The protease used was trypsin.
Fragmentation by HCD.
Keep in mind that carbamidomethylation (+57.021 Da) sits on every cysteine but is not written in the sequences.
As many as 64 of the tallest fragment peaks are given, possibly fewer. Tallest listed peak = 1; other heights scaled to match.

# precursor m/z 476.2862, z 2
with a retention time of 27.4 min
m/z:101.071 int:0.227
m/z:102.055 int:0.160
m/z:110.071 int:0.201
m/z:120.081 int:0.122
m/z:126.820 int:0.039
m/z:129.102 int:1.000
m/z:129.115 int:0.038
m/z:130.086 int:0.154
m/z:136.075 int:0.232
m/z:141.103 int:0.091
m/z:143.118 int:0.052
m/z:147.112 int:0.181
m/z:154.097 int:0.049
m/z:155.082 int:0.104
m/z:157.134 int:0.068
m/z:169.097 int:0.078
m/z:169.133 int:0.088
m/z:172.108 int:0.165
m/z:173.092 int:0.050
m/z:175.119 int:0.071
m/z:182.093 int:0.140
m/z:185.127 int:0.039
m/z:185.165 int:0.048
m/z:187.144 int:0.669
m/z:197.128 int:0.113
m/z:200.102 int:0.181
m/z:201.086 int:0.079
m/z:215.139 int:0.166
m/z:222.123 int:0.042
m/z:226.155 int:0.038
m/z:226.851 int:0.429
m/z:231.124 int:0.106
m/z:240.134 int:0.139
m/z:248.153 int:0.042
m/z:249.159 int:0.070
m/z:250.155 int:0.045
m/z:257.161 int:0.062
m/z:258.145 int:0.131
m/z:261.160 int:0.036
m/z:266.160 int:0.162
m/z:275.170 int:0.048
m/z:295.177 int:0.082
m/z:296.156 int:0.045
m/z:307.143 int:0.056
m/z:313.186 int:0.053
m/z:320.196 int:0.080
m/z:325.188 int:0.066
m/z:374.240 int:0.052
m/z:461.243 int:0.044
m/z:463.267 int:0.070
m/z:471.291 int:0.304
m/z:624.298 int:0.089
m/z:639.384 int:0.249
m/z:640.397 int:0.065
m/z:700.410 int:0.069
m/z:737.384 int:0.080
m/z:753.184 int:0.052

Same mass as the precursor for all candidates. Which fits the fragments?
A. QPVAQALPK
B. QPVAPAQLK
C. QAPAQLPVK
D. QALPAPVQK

Answer D: QALPAPVQK. The b and y ion matches total 2 for A, 2 for B, 2 for C and 8 for D.

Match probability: 99%
Identified fragments: 129.102 is y1-H2O; 471.291 is y4; 639.384 is y6; 101.071 is a1; 147.112 is y1; 200.102 is b2; 172.108 is a2; 130.086 is y1-NH3; 182.093 is b2-H2O; 258.145 is y2-NH3; 295.177 is b3-H2O; 320.196 is y6++; 463.267 is b5-H2O; 325.188 is internal PVQ; 257.161 is y2-H2O; 313.186 is b3; 374.240 is y3; 275.170 is y2; 296.156 is b3-NH3